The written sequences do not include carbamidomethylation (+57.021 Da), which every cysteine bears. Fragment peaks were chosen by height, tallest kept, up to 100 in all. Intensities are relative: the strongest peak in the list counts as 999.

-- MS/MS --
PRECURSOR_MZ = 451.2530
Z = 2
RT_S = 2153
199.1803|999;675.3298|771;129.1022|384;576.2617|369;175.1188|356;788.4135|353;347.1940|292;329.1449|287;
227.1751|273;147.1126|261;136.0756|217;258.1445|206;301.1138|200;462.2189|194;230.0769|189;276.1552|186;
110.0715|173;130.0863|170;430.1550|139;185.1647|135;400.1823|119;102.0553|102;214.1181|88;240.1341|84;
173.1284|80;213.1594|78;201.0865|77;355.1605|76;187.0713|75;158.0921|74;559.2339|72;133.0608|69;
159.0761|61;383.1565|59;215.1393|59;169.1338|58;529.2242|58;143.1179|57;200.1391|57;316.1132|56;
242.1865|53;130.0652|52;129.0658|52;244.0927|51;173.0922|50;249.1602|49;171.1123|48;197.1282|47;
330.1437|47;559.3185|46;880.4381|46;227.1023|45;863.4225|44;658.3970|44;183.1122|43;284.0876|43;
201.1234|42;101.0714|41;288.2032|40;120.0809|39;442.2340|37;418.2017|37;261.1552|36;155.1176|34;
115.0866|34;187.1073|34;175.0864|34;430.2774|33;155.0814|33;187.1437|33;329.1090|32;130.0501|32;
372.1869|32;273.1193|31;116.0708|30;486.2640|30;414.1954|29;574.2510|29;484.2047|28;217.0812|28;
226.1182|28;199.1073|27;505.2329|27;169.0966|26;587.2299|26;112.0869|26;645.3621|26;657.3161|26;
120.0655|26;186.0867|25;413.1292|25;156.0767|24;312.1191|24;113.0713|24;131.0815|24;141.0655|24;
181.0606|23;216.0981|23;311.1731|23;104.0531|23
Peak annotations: {"199.18": "a(2)+", "675.33": "y(6)+", "129.10": "y(1)-H2O+", "576.26": "y(5)+", "788.41": "y(7)+", "347.19": "y(3)+", "329.14": "internal-VND", "227.18": "b(2)+", "147.11": "y(1)+", "258.14": "y(2)-H2O+", "301.11": "internal-NDA", "462.22": "y(4)+", "230.08": "internal-ND", "276.16": "y(2)+", "130.09": "y(1)-NH3+", "430.16": "internal-NDAE", "185.16": "internal-LV-CO", "400.18": "internal-VNDA", "102.06": "immonium E", "214.12": "internal-VN", "213.16": "internal-LV", "201.09": "internal-AE", "187.07": "internal-DA", "559.23": "y(5)-NH3+", "159.08": "internal-DA-CO", "316.11": "internal-DAE", "173.09": "internal-AE-CO", "657.32": "y(6)-H2O+"}
Candidates:
#1 ILVNDAEK | almost certain, 99%
Elemental formula: C39H68N10O14; Monoisotopic mass: 900.4916 Da; Error: -0.2 ppm; Bonds covered: 7 of 7; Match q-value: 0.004; Protein match: ATP synthase epsilon chain, chloroplastic (atpE, P09468); Residues: 76-83; Stretches of unproven order: none

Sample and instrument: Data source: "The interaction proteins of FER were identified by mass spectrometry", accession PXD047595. Material from Arabidopsis thaliana was analysed. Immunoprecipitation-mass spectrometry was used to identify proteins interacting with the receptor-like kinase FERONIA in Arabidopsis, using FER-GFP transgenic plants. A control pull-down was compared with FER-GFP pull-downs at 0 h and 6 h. For digestion, trypsin was used. Precursors were fragmented using HCD; instrument: Q Exactive Plus.